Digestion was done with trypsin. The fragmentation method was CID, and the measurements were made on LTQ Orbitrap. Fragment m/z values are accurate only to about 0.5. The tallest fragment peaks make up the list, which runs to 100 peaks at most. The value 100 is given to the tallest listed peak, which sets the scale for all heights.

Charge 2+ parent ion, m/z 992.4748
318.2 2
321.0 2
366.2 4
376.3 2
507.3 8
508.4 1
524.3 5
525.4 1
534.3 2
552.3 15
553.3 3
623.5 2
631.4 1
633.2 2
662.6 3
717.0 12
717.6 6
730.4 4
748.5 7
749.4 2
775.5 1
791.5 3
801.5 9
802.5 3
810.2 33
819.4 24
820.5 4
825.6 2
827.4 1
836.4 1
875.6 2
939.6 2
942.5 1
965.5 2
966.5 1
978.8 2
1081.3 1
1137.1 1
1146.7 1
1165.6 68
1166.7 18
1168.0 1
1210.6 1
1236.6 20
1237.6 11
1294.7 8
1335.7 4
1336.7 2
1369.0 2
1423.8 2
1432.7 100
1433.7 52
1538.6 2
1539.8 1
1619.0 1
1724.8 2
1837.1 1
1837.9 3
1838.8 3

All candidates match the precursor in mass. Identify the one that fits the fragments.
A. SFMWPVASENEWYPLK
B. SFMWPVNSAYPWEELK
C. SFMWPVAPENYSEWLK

Answer: C

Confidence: confident
Assigned peaks: {"y7": 939.6, "y9": 1165.6, "y10": 1236.6, "y11": 1335.7, "y12": 1432.7, "y12++": 717.0, "y13++": 810.2, "y14++": 875.6, "b3": 366.2, "b4": 552.3, "b6": 748.5, "b7": 819.4, "b13": 1538.6, "b14": 1724.8, "b15": 1837.9, "b6-H2O": 730.4, "b7-H2O": 801.5, "a4": 524.3, "a7": 791.5, "a11": 1294.7, "b4 M+1": 553.3, "b6 M+1": 749.4, "b7-H2O M+1": 802.5, "b7 M+1": 820.5, "y9 M+1": 1166.7, "y10 M+1": 1237.6, "y11 M+1": 1336.7, "y12 M+1": 1433.7, "b13 M+1": 1539.8, "b15 M+1": 1838.8}